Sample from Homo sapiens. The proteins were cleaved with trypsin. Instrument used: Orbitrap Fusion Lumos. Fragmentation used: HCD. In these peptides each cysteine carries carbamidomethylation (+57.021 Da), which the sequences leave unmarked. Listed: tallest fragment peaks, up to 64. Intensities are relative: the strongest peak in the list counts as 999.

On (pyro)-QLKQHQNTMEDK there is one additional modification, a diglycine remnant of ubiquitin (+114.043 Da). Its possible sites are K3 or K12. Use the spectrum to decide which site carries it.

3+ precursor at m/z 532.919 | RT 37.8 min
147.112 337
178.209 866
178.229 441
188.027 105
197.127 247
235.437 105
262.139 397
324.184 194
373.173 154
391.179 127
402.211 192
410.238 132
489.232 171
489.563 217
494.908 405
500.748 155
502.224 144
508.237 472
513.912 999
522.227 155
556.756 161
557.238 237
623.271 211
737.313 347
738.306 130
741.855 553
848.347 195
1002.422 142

The modification sits at K3, so the peptide is (pyro)-QLK(gg)QHQNTMEDK. Compatible with y1 at 147.112, y2 at 262.139 and y5 at 623.271: K3. Not compatible: K12.

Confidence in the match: 0.99
Ions assigned:
147.112	y1
197.127	a2
262.139	y2
373.173	y3-H2O
391.179	y3
522.227	y4
557.238	y9-NH3^2+
623.271	y5
737.313	y6
848.347	y7-NH3
1002.422	y8